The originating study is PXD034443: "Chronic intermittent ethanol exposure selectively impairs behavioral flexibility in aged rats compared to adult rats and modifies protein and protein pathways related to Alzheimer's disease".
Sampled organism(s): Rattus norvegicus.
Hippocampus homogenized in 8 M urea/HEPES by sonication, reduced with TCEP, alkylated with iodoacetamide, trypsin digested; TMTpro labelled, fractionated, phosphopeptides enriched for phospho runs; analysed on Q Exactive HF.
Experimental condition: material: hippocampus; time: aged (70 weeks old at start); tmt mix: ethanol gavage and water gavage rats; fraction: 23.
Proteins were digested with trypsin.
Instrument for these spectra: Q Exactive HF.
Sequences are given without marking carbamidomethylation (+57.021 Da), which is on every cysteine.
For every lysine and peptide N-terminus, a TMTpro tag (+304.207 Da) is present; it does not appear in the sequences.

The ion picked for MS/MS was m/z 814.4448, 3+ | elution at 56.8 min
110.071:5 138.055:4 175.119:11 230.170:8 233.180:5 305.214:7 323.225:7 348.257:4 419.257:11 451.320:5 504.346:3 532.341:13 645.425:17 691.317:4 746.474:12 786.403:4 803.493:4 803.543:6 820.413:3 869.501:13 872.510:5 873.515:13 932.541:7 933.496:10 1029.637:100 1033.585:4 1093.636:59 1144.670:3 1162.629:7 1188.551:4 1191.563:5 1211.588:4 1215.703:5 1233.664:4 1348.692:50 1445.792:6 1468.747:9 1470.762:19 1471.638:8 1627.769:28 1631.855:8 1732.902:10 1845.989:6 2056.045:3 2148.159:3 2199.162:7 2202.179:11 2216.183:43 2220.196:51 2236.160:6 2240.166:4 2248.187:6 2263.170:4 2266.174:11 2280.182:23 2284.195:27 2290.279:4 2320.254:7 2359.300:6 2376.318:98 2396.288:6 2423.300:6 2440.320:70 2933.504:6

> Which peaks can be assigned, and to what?
| m/z | ion |
|---|---|
| 175.12 | y1 +R |
| 1093.64 | y6 |
| 419.26 | b1 +N |
| 532.34 | b2 +L |
| 645.43 | b3 +L |
| 746.47 | b4 +T |
| 803.49 | b5 +G |
| 932.54 | b6 +E |
| 1033.59 | b7 +T |
| 1162.63 | b8 +E |
| 1233.66 | b9 +A |
| 1348.69 | b10 +D |
| 803.54 | y4-64 |
| 1029.64 | y6-64 |
| 1144.67 | y7-64 |
| 1215.70 | y8-64 |
| 1445.79 | y10-64 |
| 1631.86 | y12-64 |
| 1732.90 | y13-64 |
| 1845.99 | y14-64 |
| 504.35 | a2 |
| 305.21 | tag ion |

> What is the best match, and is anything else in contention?
- NLLTGETEADPEM[Oxidation]IKR - 99%